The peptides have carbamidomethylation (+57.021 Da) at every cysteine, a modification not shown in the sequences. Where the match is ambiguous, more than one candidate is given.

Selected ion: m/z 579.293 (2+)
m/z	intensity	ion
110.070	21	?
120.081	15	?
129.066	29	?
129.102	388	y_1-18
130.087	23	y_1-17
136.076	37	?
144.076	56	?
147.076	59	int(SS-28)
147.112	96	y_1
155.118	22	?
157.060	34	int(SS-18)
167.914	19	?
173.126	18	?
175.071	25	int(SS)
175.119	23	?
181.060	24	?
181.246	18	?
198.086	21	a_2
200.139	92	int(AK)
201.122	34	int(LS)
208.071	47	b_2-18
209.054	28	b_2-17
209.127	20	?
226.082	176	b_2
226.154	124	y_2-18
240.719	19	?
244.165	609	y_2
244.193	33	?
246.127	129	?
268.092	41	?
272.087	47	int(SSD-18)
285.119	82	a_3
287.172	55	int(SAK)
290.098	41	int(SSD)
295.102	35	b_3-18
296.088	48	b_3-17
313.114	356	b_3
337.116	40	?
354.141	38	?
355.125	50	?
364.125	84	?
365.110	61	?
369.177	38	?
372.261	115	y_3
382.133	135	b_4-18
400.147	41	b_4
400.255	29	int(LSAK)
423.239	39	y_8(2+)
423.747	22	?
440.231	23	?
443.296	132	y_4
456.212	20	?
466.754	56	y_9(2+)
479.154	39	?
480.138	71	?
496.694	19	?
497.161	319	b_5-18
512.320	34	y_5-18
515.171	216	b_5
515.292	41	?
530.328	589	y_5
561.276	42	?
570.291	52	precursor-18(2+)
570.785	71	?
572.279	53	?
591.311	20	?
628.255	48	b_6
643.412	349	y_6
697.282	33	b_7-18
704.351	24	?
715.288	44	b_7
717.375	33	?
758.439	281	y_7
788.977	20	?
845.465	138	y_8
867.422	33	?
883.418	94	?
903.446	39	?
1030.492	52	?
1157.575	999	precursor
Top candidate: (-17.03)-QNSSDLSAKPK
ID confidence: 0.99
Could also be: n/a
Modified residues: cyclisation to pyroglutamate on the N-terminus; Chemical formula: C48H80N14O19; Matched intensity: 80%; Precursor neutral mass: 1156.571 Da; Order not shown by the fragments: Q1-N2

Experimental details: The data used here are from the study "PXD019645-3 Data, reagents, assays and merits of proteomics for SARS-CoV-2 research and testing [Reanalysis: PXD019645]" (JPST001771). Sample details: material: cells. The sample was digested using trypsin. The measurements were made on Orbitrap Fusion Lumos.